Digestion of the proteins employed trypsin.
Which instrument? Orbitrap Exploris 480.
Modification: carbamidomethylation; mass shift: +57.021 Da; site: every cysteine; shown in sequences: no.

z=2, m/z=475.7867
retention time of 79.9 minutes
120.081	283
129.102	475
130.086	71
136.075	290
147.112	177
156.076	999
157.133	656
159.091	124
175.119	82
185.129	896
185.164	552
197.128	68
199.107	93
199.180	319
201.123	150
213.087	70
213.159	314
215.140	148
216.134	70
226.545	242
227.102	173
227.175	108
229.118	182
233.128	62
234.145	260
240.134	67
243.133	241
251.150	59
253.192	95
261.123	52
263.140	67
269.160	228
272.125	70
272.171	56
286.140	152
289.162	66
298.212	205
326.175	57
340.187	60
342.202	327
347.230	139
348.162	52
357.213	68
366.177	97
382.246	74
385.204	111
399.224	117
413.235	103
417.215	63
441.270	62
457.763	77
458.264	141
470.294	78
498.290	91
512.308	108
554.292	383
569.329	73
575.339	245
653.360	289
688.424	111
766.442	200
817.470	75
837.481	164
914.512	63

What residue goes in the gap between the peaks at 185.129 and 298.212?
The gap amounts to 113.083; the matching residue is leucine or isoleucine (L/I) at residue mass 113.084.

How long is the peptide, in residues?
Residue count: 9.

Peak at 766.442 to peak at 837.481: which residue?
With a residue mass of 71.037, alanine (A) matches the gap of 71.039.

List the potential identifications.
IALVGDLLH
Confidence in the match: firm

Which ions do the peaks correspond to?
156.076 is y_1 | 157.133 is a_2 | 185.129 is b_2 | 240.134 is y_4-18^2 | 251.150 is y_2-18 | 269.160 is y_2 | 272.125 is int VGD | 286.140 is int GDL | 298.212 is b_3 | 342.202 is int DLL | 382.246 is y_3 | 399.224 is int GDLL | 554.292 is y_5 | 569.329 is b_6 | 653.360 is y_6 | 766.442 is y_7 | 837.481 is y_8

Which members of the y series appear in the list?
y1, y2, y3, y5, y6, y7 and y8.

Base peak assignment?
m/z 156.076 = y_1; the last residue (H), charge 1+.

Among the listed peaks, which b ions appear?
b2, b3 and b6.